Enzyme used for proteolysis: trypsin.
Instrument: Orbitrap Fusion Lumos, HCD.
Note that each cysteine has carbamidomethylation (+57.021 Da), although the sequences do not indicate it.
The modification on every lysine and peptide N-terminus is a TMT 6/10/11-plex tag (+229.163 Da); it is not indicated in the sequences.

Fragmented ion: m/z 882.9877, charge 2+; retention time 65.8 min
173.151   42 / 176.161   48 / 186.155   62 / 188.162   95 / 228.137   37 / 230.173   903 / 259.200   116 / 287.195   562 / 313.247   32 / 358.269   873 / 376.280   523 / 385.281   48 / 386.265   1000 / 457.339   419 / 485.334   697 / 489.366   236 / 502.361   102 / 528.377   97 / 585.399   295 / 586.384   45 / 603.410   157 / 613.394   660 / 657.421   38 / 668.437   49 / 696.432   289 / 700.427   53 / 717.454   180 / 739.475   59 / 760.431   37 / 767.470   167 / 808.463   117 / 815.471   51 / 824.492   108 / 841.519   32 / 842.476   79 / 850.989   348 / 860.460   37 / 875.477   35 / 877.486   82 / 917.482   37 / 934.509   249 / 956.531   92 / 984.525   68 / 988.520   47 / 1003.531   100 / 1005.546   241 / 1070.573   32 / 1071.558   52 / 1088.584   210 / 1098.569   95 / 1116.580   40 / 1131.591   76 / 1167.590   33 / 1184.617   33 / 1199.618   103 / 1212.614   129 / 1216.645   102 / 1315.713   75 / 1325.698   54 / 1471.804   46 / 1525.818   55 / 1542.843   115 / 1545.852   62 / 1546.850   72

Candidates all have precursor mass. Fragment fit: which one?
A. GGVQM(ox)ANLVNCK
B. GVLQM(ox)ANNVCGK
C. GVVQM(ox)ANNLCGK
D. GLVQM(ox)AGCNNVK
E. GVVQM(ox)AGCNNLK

E
Totals of matched b and y ions: 2 for A, 3 for B, 8 for C, 2 for D and 12 for E.

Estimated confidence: 0.99
Interpreted peaks: VQ internal = 228.137; whole tag = 230.173; a1 = 259.200; b1 = 287.195; a2 = 358.269; y1 = 376.280; b2 = 386.265; a3 = 457.339; b3 = 485.334; y2 = 489.366; y3-H2O = 585.399; y3-NH3 = 586.384; y3 = 603.410; b4 = 613.394; b5-CH4SO = 696.432; y4-NH3 = 700.427; y4 = 717.454; b5 = 760.431; b6-CH4SO = 767.470; b7-CH4SO = 824.492; precursor-CH4SO 2+ = 850.989; y5-NH3 = 860.460; y5 = 877.486; y6-NH3 = 917.482; y6 = 934.509; b8-CH4SO = 984.525; y7-NH3 = 988.520; y7 = 1005.546; y8-CH4SO = 1088.584; b9-CH4SO = 1098.569; b10-CH4SO = 1212.614; y9-CH4SO = 1216.645; y10-CH4SO = 1315.713; b11-CH4SO = 1325.698